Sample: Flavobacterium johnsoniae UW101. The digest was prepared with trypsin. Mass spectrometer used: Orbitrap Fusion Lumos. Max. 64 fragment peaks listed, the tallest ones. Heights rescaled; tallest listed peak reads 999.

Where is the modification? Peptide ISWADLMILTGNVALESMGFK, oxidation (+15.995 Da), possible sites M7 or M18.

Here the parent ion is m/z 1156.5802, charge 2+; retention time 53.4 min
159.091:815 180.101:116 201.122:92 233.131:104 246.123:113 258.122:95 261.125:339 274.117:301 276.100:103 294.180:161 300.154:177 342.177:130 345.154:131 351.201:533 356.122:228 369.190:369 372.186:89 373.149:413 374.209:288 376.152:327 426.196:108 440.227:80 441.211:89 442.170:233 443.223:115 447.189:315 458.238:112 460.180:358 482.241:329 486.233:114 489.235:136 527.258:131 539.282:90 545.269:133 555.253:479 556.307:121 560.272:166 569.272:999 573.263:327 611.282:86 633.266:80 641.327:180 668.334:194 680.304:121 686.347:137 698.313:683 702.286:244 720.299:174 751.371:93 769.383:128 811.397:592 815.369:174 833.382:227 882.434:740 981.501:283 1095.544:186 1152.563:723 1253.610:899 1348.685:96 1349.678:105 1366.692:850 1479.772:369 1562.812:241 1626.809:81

The peptide is ISWADLM[Oxidation]ILTGNVALESMGFK; the site is M7. Localization to M7 is in line with y5 at 569.272, y12 at 1253.610 and y13 at 1366.692; localization to M18 is not.

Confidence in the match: 0.99
Assignments: y2 294.180 | y3 351.201 | y4 482.241 | y5 569.272 | y6 698.313 | y7 811.397 | y8 882.434 | y9 981.501 | y10 1095.544 | y11 1152.563 | y12 1253.610 | y13 1366.692 | y14 1479.772 | y15 1626.809 | b2 201.122 | b4 458.238 | b5 573.263 | b6 686.347 | b7 833.382 | y6-H2O 680.304 | y13-H2O 1348.685 | y13-NH3 1349.678 | y15-CH4SO 1562.812 | b3-H2O 369.190 | b4-H2O 440.227 | b5-H2O 555.253 | b6-H2O 668.334 | b7-CH4SO 769.383 | b7-H2O 815.369 | a5 545.269 | int LM[Oxidation]-CO 233.131 | int SW-CO 246.123 | int WA 258.122 | int LM[Oxidation] 261.125 | int SW 274.117 | int SMG 276.100 | int ADL 300.154 | int GNVA 342.177 | int SWA 345.154 | int TGNV 372.186 | int WAD 373.149 | int LM[Oxidation]I 374.209 | int DLM[Oxidation] 376.152 | int ADLM[Oxidation] 447.189 | int SWAD 460.180 | int WADL 486.233 | int DLM[Oxidation]I 489.235 | immonium W 159.091